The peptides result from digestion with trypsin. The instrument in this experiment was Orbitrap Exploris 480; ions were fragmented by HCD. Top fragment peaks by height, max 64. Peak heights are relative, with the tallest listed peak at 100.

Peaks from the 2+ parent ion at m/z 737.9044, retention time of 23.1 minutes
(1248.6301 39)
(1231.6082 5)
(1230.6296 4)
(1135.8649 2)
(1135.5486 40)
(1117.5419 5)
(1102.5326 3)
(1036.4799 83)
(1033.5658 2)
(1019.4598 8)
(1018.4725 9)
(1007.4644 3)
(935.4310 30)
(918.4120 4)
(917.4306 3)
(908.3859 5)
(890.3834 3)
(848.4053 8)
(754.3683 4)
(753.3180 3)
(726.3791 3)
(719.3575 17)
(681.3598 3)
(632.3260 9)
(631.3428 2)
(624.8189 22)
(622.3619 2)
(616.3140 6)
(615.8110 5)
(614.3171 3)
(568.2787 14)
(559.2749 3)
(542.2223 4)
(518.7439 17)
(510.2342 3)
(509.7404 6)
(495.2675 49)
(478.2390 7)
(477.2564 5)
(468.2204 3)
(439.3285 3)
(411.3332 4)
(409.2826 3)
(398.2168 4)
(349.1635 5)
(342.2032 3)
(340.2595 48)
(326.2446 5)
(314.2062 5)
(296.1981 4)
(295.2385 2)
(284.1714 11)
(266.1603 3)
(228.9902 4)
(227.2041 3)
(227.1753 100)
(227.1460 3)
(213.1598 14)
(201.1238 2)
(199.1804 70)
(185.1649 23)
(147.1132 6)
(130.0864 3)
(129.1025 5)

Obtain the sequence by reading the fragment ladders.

Converting the precursor at m/z 737.9044 (2+) to neutral mass gives 1473.794 Da.

y series read C-terminus first; origin at water plus a proton (19.018):
y1 147.1132: +128.0954 = K
y2 284.1714: +137.0582 = H
y3 398.2168: +114.0454 = N
y4 495.2675: +97.0507 = P
y5 632.3260: +137.0585 = H
y6 719.3575: +87.0315 = S
y7 848.4053: +129.0478 = E
y8 935.4310: +87.0257 = S
y9 1036.4799: +101.0489 = T
y10 1135.5486: +99.0687 = V
y11 1248.6301: +113.0815 = L/I
Going from the last y ion to the whole peptide (MH+): 226.17 = a mass that would fit L/I + L/I

Reading from the N-terminal end, the b series starts at a proton (1.007):
b2 227.1753: +226.1680 = a mass that would fit L/I + L/I
b3 340.2595: +113.0842 = L/I
b4 439.3285: +99.0690 = V

These singly charged ions give only part of the sequence: {226.1680}LVTSESHPNHK. L stands for leucine or isoleucine, which have the same mass.

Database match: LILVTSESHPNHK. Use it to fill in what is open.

- LI: calculated 226.168, observed 226.1680
Its calculated mass is 1473.794 Da, and the precursor gives 1473.794.

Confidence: confident
Labelled peaks: 129.10 y1-18, 130.09 y1-17, 147.11 y1, 185.16 int LV-28, 199.18 a2, 201.12 int VT, 213.16 int LV, 227.18 b2, 266.16 y2-18, 284.17 y2, 296.20 int LVT-18, 314.21 int LVT, 326.24 int ILV, 340.26 b3, 349.16 int HPN, 398.22 y3, 411.33 a4, 439.33 b4, 468.22 y8(2+), 477.26 y4-18, 478.24 y4-17, 495.27 y4, 509.74 y9-18(2+), 510.23 y9-17(2+), 518.74 y9(2+), 559.27 y10-18(2+), 568.28 y10(2+), 615.81 y11-18(2+), 616.31 y11-18(2+) 13C, 624.82 y11(2+), 632.33 y5, 681.36 y12(2+), 719.36 y6, 848.41 y7, 917.43 y8-18, 918.41 y8-17, 935.43 y8, 1018.47 y9-18, 1019.46 y9-17, 1036.48 y9, 1117.54 y10-18, 1135.55 y10, 1230.63 y11-18, 1231.61 y11-17, 1248.63 y11